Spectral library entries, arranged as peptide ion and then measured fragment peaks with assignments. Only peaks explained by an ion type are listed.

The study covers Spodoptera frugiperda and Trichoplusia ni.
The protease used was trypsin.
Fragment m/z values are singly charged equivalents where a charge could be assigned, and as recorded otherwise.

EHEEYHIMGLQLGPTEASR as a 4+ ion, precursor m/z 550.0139
Ion at 110.072, int. 20 "immonium H"
Ion at 112.087, int. 3 "immonium R-NH3"
Ion at 127.087, int. 9 "internal-GP-CO"
Ion at 136.076, int. 11 "immonium Y"
Ion at 143.118, int. 7 "internal-GL-CO"
Ion at 155.082, int. 7 "internal-GP"
Ion at 158.093, int. 6 "y1-NH3"
Ion at 171.113, int. 17 "internal-GL"
Ion at 175.119, int. 27 "y1"
Ion at 181.097, int. 4 "internal-PT-H2O"
Ion at 189.069, int. 5 "internal-MG"
Ion at 199.108, int. 7 "internal-PT"
Ion at 242.150, int. 4 "internal-LQ"
Ion at 245.125, int. 6 "y2-NH3"
Ion at 249.098, int. 17 "b2-H2O"
Ion at 262.151, int. 6 "y2"
Ion at 267.110, int. 22 "b2"
Ion at 299.172, int. 4 "internal-GLQ"
Ion at 302.155, int. 6 "internal-IMG"
Ion at 328.152, int. 5 "internal-PTE"
Ion at 333.188, int. 29 "y3"
Ion at 378.141, int. 4 "b3-H2O"
Ion at 396.152, int. 6 "b3"
Ion at 462.231, int. 34 "y4"
Ion at 469.703, int. 13 "b7++"
Ion at 507.184, int. 6 "b4-H2O"
Ion at 525.193, int. 3 "b4"
Ion at 545.267, int. 5 "y5-H2O"
Ion at 559.215, int. 4 "internal-HEEY"
Ion at 563.279, int. 35 "y5"
Ion at 642.321, int. 17 "y6-H2O"
Ion at 660.331, int. 100 "y6"
Ion at 670.241, int. 5 "b5-H2O"
Ion at 688.255, int. 7 "b5"
Ion at 699.341, int. 18 "y7-H2O"
Ion at 717.352, int. 39 "y7"
Ion at 797.318, int. 13 "a6"
Ion at 807.306, int. 39 "b6-H2O"
Ion at 825.316, int. 57 "b6"
Ion at 830.438, int. 8 "y8"
Ion at 910.408, int. 6 "a7"
Ion at 920.390, int. 20 "b7-H2O"
Ion at 938.398, int. 8 "b7"
Ion at 1051.435, int. 4 "b8-H2O"
Ion at 1069.440, int. 9 "b8"
Ion at 1108.452, int. 61 "b9-H2O"
Ion at 1126.464, int. 68 "b9"
Ion at 1211.551, int. 20 "a10"
Ion at 1221.539, int. 13 "b10-H2O"
Ion at 1239.549, int. 34 "b10"
Ion at 1349.593, int. 9 "b11-H2O"
Ion at 1367.603, int. 14 "b11"
Posterior probability: 99%

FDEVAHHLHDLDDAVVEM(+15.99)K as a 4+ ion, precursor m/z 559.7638
Ion at 110.072, int. 25 "immonium H"
Ion at 120.081, int. 100 "immonium F"
Ion at 129.102, int. 21 "y1-H2O"
Ion at 130.086, int. 10 "y1-NH3"
Ion at 147.113, int. 19 "y1"
Ion at 230.150, int. 13 "y2-CH4SO"
Ion at 235.107, int. 12 "a2"
Ion at 263.103, int. 17 "b2"
Ion at 294.147, int. 20 "y2"
Ion at 344.147, int. 4 "internal-DEV"
Ion at 359.193, int. 3 "y3-CH4SO"
Ion at 392.145, int. 10 "b3"
Ion at 405.179, int. 13 "y3-H2O"
Ion at 423.190, int. 7 "y3"
Ion at 458.261, int. 18 "y4-CH4SO"
Ion at 522.259, int. 28 "y4"
Ion at 557.331, int. 5 "y5-CH4SO"
Ion at 621.322, int. 4 "y5"
Ion at 699.308, int. 8 "b6"
Ion at 836.365, int. 4 "b7"
Ion at 949.456, int. 5 "b8"
Ion at 1086.515, int. 4 "b9"
Ion at 1201.534, int. 20 "b10"
Ion at 1429.647, int. 6 "b12"
Ion at 1526.667, int. 4 "b13-H2O"
Ion at 1544.673, int. 37 "b13"
Ion at 1615.714, int. 7 "b14"
Posterior probability: 99%

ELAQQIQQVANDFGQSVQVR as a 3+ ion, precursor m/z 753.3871
Ion at 120.081, int. 100 "immonium F"
Ion at 175.119, int. 41 "y1"
Ion at 215.139, int. 39 "a2"
Ion at 243.133, int. 29 "b2"
Ion at 301.116, int. 8 "internal-AND"
Ion at 402.246, int. 6 "y3"
Ion at 501.313, int. 6 "y4"
Ion at 570.289, int. 7 "b5"
Ion at 588.347, int. 18 "y5"
Ion at 716.406, int. 7 "y6"
Ion at 773.425, int. 39 "y7"
Ion at 920.494, int. 24 "y8"
Ion at 1035.529, int. 7 "y9"
Ion at 1149.564, int. 16 "y10"
Ion at 1220.605, int. 14 "y11"
Posterior probability: 99%

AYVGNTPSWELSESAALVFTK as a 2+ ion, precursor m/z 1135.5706
Ion at 120.081, int. 26 "immonium F"
Ion at 129.102, int. 29 "y1-H2O"
Ion at 130.086, int. 18 "y1-NH3"
Ion at 136.076, int. 51 "immonium Y"
Ion at 147.113, int. 38 "y1"
Ion at 157.097, int. 11 "internal-VG"
Ion at 159.091, int. 18 "immonium W"
Ion at 172.071, int. 9 "internal-GN"
Ion at 185.092, int. 16 "internal-PS"
Ion at 199.108, int. 8 "internal-TP"
Ion at 201.123, int. 10 "internal-LS"
Ion at 207.112, int. 63 "a2"
Ion at 216.098, int. 31 "internal-NT"
Ion at 230.149, int. 7 "y2-H2O"
Ion at 235.107, int. 100 "b2"
Ion at 235.141, int. 9 "internal-YV-CO"
Ion at 248.160, int. 35 "y2"
Ion at 255.108, int. 13 "internal-GNT-H2O"
Ion at 263.138, int. 16 "internal-YV"
Ion at 271.140, int. 26 "internal-VGN"
Ion at 273.119, int. 49 "internal-GNT"
Ion at 334.175, int. 16 "b3"
Ion at 343.198, int. 10 "internal-SAAL"
Ion at 353.158, int. 10 "internal-PSW-H2O"
Ion at 371.173, int. 8 "internal-PSW"
Ion at 372.188, int. 23 "internal-VGNT"
Ion at 391.199, int. 9 "b4"
Ion at 395.229, int. 78 "y3"
Ion at 434.204, int. 8 "internal-YVGN"
Ion at 494.298, int. 45 "y4"
Ion at 500.213, int. 36 "internal-PSWE"
Ion at 505.238, int. 12 "b5"
Ion at 588.277, int. 12 "b6-H2O"
Ion at 589.261, int. 21 "b6-NH3"
Ion at 606.287, int. 18 "b6"
Ion at 607.380, int. 21 "y5"
Ion at 613.300, int. 24 "internal-PSWEL"
Ion at 678.418, int. 23 "y6"
Ion at 749.457, int. 13 "y7"
Ion at 836.491, int. 23 "y8"
Ion at 1052.562, int. 39 "y10"
Ion at 1165.647, int. 30 "y11"
Ion at 1294.691, int. 23 "y12"
Ion at 1480.760, int. 13 "y13"
Ion at 1567.806, int. 9 "y14"
Ion at 1664.848, int. 52 "y15"
Posterior probability: 99%

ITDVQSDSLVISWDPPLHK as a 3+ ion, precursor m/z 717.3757
Ion at 110.071, int. 20 "immonium H"
Ion at 129.102, int. 19 "y1-H2O"
Ion at 130.086, int. 9 "y1-NH3"
Ion at 147.113, int. 14 "y1"
Ion at 159.091, int. 11 "immonium W"
Ion at 187.144, int. 21 "a2"
Ion at 197.128, int. 11 "b2-H2O"
Ion at 215.139, int. 16 "b2"
Ion at 266.161, int. 4 "y2-H2O"
Ion at 284.171, int. 8 "y2"
Ion at 312.153, int. 8 "b3-H2O"
Ion at 316.150, int. 4 "internal-TDV"
Ion at 330.164, int. 8 "b3"
Ion at 343.163, int. 4 "internal-DVQ"
Ion at 444.206, int. 3 "internal-TDVQ"
Ion at 445.257, int. 9 "internal-PPLH"
Ion at 494.309, int. 7 "y4"
Ion at 591.361, int. 100 "y5"
Ion at 706.385, int. 3 "y6"
Ion at 828.375, int. 5 "b8-H2O"
Ion at 846.389, int. 3 "b8"
Ion at 979.500, int. 10 "y8"
Ion at 1092.582, int. 11 "y9"
Posterior probability: 99%